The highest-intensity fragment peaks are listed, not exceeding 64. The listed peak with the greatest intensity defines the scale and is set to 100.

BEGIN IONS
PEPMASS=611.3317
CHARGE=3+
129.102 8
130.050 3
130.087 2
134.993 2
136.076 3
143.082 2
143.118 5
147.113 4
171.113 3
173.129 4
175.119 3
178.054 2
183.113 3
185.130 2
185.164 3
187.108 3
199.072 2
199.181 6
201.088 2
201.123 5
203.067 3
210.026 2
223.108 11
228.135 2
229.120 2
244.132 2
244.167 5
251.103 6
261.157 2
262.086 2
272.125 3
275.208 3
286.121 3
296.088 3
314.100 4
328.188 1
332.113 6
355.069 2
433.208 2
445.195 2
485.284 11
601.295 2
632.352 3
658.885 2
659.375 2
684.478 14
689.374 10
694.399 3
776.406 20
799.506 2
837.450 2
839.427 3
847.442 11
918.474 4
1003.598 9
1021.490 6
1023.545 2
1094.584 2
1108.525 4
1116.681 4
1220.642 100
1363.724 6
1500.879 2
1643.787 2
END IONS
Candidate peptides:
* [Acetyl]-SSDLAAELGFDPALKKK (prob. 0.99)
Formula: C82H134N20O27
Precursor error: +0.3 ppm
Backbone bonds with an ion: 10 of 16
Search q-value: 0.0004
Protein's organism: Saccharomyces cerevisiae
Precursor neutral mass: 1830.973 Da
Explained peaks: 147.113 = y1; 275.208 = y2; 684.478 = y6; 799.506 = y7; 1003.598 = y9; 1116.681 = y10; 658.885 = y12++; 694.399 = y13++; 1500.879 = y14; 130.050 = b1; 332.113 = b3; 445.195 = b4; 129.102 = y1-H2O; 130.087 = y1-NH3; 199.072 = b2-H2O; 314.100 = b3-H2O

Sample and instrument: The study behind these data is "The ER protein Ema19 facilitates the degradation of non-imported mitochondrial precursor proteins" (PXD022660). The study covers Chlamydomonas reinhardtii and Saccharomyces cerevisiae. The proteins were cleaved with trypsin. Acquired on Q Exactive HF. Fragment peaks have been charge-reduced to 1+ wherever their charge could be determined.